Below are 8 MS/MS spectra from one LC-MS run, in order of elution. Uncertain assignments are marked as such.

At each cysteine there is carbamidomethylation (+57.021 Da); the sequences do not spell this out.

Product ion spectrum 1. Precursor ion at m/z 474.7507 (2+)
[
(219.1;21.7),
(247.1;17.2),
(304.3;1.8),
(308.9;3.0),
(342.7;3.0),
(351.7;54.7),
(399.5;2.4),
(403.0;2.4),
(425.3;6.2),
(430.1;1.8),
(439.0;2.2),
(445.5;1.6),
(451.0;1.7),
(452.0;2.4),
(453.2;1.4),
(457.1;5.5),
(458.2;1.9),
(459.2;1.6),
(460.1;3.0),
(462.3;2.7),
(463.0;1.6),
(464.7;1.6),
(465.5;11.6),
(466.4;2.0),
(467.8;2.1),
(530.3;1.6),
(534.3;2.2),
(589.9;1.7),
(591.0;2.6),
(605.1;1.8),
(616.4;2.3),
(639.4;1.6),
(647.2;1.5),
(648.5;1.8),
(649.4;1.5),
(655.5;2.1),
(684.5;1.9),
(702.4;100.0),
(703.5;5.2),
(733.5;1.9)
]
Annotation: 702.4 -> y6, 351.7 -> y6(2+), 425.3 -> y7(2+) +F, 247.1 -> b2 +VF, 219.1 -> a2, 465.5 -> parent-H2O(2+), 703.5 -> y6 M+1
Sequence: VFPSHFSK
Confidence in the match: fairly confident
Measured neutral mass: 947.487 Da
Order taken from the database: P3-K8

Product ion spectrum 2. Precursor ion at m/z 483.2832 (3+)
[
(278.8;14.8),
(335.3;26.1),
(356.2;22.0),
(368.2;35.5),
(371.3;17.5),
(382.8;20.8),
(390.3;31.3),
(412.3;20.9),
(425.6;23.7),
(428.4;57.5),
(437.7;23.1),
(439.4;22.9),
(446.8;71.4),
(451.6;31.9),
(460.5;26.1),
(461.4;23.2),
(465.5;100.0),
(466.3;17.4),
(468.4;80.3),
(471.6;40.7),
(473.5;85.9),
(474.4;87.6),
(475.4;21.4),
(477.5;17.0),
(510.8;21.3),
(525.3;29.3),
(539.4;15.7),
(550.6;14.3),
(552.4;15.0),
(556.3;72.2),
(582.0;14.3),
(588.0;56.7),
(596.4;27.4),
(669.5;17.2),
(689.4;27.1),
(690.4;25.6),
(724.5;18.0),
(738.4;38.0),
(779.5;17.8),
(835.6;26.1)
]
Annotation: 371.3 -> y3 +PVR, 428.4 -> y4 +G, 556.3 -> y6 +AG, 278.8 -> y6(2+), 669.5 -> y7 +I, 335.3 -> y7(2+), 368.2 -> b4, 465.5 -> b5 +P, 779.5 -> b9, 390.3 -> b9(2+), 446.8 -> b10(2+) +I, 510.8 -> b12(2+) +AG, 588.0 -> b14(2+) +GP, 473.5 -> b11-H2O(2+), 539.4 -> b13(2+) or y6-NH3, 477.5 -> parent-H2O(3+)
Sequence: KPAAPGTGVIAGGPVR
Confidence in the match: fairly confident
Measured neutral mass: 1446.828 Da
Order taken from the database: K1-A4, G6-V9, A11-G12, V15-R16

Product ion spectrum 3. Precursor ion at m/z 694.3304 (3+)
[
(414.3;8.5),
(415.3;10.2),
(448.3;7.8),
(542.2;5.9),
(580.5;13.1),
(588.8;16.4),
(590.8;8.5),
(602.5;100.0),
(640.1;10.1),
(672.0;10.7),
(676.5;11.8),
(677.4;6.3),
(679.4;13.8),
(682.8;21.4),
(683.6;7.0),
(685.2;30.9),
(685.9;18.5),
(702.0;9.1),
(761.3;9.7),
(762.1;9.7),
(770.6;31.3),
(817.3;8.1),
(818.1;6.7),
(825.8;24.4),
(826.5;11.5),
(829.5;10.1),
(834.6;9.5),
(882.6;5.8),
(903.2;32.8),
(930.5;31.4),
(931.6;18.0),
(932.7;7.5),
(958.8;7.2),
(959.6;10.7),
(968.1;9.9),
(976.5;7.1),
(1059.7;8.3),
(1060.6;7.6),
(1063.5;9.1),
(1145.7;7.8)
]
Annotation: 448.3 -> y4, 829.5 -> y7 +HED, 415.3 -> y7(2+), 976.5 -> y8 +F, 1063.5 -> y9 +S, 588.8 -> y10(2+) +L, 702.0 -> y12(2+) +PE, 770.6 -> y13(2+) +H, 834.6 -> y14(2+) +Q, 903.2 -> y15(2+) +H, 602.5 -> y15(3+), 414.3 -> b3 +YLH, 542.2 -> b4 +Q, 679.4 -> b5 +H, 817.3 -> b13(2+), 968.1 -> b16(2+) +ETA
Sequence: YLHQHPELSFHEDETAK
Confidence in the match: confident
Measured neutral mass: 2079.969 Da
Order taken from the database: Y1-L2, P6-E7, H11-D13, E14-A16

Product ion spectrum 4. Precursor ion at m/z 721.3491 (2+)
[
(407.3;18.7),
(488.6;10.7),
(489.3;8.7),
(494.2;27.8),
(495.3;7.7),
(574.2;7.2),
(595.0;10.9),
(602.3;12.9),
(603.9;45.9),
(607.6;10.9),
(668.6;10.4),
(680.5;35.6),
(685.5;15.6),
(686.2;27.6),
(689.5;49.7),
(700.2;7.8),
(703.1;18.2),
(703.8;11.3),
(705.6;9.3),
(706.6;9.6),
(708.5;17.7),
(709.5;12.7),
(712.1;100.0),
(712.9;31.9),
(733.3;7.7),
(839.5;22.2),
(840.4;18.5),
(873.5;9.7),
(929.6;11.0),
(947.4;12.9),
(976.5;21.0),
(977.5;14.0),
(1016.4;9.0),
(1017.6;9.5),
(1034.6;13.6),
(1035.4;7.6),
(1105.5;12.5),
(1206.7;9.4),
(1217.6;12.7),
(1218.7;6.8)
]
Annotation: 407.3 -> y3 +PYK, 494.2 -> y4 +S, 708.5 -> y6 +TI, 839.5 -> y7 +M, 976.5 -> y8 +H, 1105.5 -> y9 +E, 1206.7 -> y10 +T, 603.9 -> y10(2+), 685.5 -> y11(2+) +Y, 602.3 -> b5, 733.3 -> b6 +M, 947.4 -> b8 +TI, 1034.6 -> b9 +S, 595.0 -> y10-H2O(2+), 1016.4 -> b9-H2O, 574.2 -> a5, 712.1 -> parent-H2O(2+), 495.3 -> y4 M+1, 977.5 -> y8 M+1, 1035.4 -> b9 M+1
Sequence: AYTEHMTISPYK with an M+1 precursor
Confidence in the match: fairly confident
Measured neutral mass: 1440.684 Da (M+1 peak)
Order taken from the database: T7-I8, P10-K12

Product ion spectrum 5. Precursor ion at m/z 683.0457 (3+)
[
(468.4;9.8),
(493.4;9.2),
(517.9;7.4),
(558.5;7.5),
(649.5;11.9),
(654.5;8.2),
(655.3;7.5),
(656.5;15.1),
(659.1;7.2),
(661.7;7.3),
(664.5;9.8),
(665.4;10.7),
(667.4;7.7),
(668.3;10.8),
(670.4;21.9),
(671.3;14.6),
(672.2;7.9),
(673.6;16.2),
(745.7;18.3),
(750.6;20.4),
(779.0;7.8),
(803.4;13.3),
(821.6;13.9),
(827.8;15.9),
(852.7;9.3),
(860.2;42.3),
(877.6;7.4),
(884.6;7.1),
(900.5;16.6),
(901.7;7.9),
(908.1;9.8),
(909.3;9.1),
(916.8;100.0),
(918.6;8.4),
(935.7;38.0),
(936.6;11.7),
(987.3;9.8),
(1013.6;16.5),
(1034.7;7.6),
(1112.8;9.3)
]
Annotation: 750.6 -> y6, 821.6 -> y7 +A, 935.7 -> y8 +N, 468.4 -> y8(2+), 1034.7 -> y9 +V, 517.9 -> y9(2+), 745.7 -> y13(2+), 860.2 -> y15(2+) +ND, 916.8 -> y16(2+) +I, 558.5 -> b5, 900.5 -> b8 +IND, 1013.6 -> b9 +L, 1112.8 -> b10 +V, 918.6 -> y8-NH3, 649.5 -> y5 or b12(2+), 654.5 -> b6-NH3 or y17(3+), 901.7 -> b8 M+1, 936.6 -> y8 M+1
Sequence: SKINDINDLVNATFQVKK
Confidence in the match: confident
Measured neutral mass: 2046.115 Da
Order taken from the database: S1-K2, N4-D5, I6-D8, T13-K18

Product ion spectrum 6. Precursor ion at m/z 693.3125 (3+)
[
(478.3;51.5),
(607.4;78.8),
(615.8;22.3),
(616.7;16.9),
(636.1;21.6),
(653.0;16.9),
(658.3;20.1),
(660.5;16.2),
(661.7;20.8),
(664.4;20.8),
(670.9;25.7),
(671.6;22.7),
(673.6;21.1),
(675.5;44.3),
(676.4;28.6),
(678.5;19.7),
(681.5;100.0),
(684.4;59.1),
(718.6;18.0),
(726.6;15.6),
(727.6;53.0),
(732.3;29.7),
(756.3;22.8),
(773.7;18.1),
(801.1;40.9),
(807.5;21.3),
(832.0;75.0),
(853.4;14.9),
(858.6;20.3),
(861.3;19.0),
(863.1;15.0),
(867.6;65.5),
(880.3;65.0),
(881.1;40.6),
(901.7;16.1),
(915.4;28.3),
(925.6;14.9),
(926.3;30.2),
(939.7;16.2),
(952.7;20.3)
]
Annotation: 478.3 -> y4, 607.4 -> y5 +E, 807.5 -> y7 +SI, 801.1 -> b14(2+), 952.7 -> b17(2+) +GFV, 727.6 -> b13-H2O(2+)
Sequence: VLDNEM[Oxidation]M[Oxidation]FDGSSIEGFVR
Confidence in the match: tentative
Measured neutral mass: 2076.916 Da

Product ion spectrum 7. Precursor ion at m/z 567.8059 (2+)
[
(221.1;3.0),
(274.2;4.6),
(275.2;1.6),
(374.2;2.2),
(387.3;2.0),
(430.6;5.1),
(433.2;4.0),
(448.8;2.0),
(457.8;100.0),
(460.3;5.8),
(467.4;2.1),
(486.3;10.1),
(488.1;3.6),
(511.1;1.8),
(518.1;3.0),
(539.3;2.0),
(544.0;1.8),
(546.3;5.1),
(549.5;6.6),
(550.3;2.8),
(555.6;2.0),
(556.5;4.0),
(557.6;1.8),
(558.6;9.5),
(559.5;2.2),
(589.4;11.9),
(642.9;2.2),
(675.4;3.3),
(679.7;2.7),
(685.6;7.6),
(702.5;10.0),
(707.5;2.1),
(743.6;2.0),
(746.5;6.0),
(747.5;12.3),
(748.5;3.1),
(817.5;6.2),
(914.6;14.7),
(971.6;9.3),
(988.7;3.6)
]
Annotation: 460.3 -> y4, 589.4 -> y5 +E, 702.5 -> y6 +L, 817.5 -> y7 +D, 914.6 -> y8 +P, 457.8 -> y8(2+), 971.6 -> y9 +G, 486.3 -> y9(2+), 221.1 -> b2 +YG, 433.2 -> b4 +PD, 546.3 -> b5 +L, 675.4 -> b6 +E, 988.7 -> b9 +SLL, 685.6 -> y6-NH3, 558.6 -> parent-H2O(2+)
Sequence: YGPDLESLLK
Confidence in the match: tentative
Alternative assignments: YGPDIESLLK [tentative]
I/L variants: identical fragment masses.
Measured neutral mass: 1133.597 Da

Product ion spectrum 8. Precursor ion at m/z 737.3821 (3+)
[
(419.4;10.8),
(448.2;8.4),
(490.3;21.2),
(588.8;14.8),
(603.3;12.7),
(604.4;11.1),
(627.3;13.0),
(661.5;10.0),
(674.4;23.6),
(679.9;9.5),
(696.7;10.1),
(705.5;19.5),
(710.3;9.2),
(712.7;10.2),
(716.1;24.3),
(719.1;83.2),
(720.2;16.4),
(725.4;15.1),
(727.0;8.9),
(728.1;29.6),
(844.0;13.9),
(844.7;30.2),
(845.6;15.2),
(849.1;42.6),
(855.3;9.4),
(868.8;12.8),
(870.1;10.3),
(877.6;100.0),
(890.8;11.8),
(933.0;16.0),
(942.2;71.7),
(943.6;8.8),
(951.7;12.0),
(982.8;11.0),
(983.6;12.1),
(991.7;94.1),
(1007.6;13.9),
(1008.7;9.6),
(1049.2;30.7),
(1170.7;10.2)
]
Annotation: 490.3 -> y4, 705.5 -> y6 +TN, 588.8 -> y10(2+), 727.0 -> y12(2+) +YI, 849.1 -> y14(2+) +PF, 877.6 -> y15(2+) +G, 942.2 -> y16(2+) +E, 991.7 -> y17(2+) +V, 661.5 -> y17(3+), 1049.2 -> y18(2+) +D
Sequence: IDVEGPFYIKDDITNTITR
Confidence in the match: confident
Measured neutral mass: 2209.124 Da
Order taken from the database: P6-F7, Y8-I9, K10-I13, T14-N15, T16-R19

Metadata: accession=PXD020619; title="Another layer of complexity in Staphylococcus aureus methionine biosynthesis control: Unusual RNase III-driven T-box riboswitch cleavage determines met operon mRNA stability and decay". This sample is of Staphylococcus aureus subsp. aureus str. Newman origin. Experimental condition: strain: Newman; material: cells; medium: chemically defined medium without methionine; treatment: methionine addition after methionine deprivation; dose: 10 mM methionine; time: 60 min after methionine addition; method: Orbitrap Elite, label-free. Proteins were digested with trypsin. These are CID spectra. Fragment tolerance: 0.5 m/z.